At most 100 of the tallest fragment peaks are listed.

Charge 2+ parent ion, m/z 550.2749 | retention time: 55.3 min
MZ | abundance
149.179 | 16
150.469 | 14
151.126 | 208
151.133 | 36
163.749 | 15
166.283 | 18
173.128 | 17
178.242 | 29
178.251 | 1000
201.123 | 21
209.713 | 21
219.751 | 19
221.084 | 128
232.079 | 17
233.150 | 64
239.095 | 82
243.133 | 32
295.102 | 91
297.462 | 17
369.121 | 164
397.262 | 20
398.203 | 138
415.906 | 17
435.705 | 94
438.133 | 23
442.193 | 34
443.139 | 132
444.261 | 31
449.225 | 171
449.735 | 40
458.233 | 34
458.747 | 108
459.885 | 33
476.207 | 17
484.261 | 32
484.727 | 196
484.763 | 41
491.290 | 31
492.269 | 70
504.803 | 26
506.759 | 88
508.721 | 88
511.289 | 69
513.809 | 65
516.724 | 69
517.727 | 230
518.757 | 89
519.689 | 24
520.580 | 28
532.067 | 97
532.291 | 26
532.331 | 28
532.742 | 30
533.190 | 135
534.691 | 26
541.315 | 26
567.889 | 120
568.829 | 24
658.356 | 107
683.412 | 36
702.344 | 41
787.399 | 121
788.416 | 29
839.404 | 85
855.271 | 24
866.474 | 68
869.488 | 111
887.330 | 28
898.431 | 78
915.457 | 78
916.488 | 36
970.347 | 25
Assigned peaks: 398.203 is y3+ +HEL; 511.289 is y4+ +I; 658.356 is y5+ +F; 787.399 is y6+ +E; 915.457 is y7+ +Q; 458.233 is y7++; 506.759 is y8++ +P; 442.193 is b4+; 702.344 is b6+ +FI; 839.404 is b7+ +H; 484.727 is b8++ +E; 243.133 is y2-H2O+; 898.431 is y7-NH3+; 449.225 is y7-H2O++
Best match: SPQEFIHEL [confident]
Modifications: none
Formula: C50H74N12O16
Intensity explained: 23%
Cleavages seen: 8 of 8
Protein match: Protein diaphanous homolog 3 (DIAPH3, Q9NSV4)
Position in protein: 175-183
Protein's organism: Homo sapiens
Residues the ladder does not order: none

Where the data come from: organism=Homo sapiens. Sample details: strain: JY cell line. Which protease was used? None; the peptides were measured undigested. Peptide fragmentation: CID.